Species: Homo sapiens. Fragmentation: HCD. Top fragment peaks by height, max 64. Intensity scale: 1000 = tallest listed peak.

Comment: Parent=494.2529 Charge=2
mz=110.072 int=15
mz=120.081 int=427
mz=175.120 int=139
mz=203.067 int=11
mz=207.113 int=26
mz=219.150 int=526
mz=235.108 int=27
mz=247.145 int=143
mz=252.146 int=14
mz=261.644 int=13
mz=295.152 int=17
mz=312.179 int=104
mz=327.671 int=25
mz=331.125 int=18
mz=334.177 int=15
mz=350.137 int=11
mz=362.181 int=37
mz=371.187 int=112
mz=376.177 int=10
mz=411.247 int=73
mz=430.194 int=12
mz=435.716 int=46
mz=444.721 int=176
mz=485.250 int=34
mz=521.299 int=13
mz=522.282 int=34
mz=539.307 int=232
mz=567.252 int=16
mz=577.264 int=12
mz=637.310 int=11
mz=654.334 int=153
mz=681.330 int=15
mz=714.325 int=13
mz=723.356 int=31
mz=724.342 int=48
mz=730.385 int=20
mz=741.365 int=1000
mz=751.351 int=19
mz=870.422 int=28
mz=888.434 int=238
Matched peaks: {"y1+ +R": 175.120, "y2+ +H": 312.179, "y3+ +V": 411.247, "y4+ +Q": 539.307, "y5+ +D": 654.334, "y5++": 327.671, "y6+ +S": 741.365, "y6++": 371.187, "y7+ +F": 888.434, "y7++": 444.721, "b2+ +VF": 247.145, "b3+ +S": 334.177, "b5+ +DQ": 577.264, "y2-NH3+": 295.152, "y4-H2O+": 521.299, "y4-NH3+": 522.282, "y4-NH3++": 261.644, "y5-NH3+": 637.310, "y6-H2O+": 723.356, "y6-NH3+": 724.342, "y6-H2O++": 362.181, "y7-H2O+": 870.422, "y7-H2O++": 435.716, "a2+": 219.150, "precursor-H2O++": 485.250, "SD internal": 203.067, "FS-CO internal": 207.113, "FS internal": 235.108, "SDQ internal": 331.125, "FSD internal": 350.137, "SDQV internal": 430.194, "imm(H)": 110.072, "imm(F)": 120.081}
Best candidate: VFSDQVHR
Chance of being right: 90%
Mods: none
Precursor error: -2.2 ppm
Species: Homo sapiens
Neutral mass: 986.491 Da
Order not shown by the fragments: none